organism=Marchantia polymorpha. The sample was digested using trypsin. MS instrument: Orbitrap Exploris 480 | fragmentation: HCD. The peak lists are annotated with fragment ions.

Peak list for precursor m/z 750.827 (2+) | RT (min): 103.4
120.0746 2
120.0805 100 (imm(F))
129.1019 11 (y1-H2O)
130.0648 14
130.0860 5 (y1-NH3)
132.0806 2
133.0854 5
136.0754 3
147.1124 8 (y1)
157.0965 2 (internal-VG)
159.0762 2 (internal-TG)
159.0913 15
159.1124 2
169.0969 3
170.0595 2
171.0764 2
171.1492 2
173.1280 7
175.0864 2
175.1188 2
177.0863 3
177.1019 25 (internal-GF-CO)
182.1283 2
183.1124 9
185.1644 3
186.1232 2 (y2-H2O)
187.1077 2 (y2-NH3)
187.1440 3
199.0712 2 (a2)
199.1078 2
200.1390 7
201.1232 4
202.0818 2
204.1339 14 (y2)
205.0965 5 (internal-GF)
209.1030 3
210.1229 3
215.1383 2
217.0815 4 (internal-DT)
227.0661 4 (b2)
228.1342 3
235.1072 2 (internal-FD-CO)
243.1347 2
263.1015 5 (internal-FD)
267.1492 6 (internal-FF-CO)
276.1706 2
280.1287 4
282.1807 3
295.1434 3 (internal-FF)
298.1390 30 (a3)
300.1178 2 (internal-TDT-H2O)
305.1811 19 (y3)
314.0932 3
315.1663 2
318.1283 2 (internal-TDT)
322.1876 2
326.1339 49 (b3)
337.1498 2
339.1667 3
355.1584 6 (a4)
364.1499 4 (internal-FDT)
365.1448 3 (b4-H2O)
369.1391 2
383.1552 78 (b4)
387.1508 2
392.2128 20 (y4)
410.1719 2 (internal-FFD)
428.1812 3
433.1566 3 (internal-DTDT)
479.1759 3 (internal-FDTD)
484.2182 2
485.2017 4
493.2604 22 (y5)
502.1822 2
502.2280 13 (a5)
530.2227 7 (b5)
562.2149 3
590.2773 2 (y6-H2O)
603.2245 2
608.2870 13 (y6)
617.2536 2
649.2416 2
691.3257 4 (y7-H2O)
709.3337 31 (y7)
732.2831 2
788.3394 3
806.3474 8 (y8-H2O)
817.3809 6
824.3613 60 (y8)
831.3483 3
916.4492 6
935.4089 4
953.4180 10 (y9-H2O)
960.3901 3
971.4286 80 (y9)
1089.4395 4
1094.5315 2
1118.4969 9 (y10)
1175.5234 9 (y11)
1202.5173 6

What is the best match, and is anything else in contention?
[Gln->pyro-Glu]-QDVGFFDTDTSTGK [99%]

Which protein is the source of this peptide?
Uncharacterized protein (Mp_3g11830, A0AAF6AZU5), residues 175 to 188; number of other genes with the same peptide: 1.

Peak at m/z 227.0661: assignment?
m/z: 227.0661 | Ion: b2 | Description: the first 2 residues (QD), charge 1+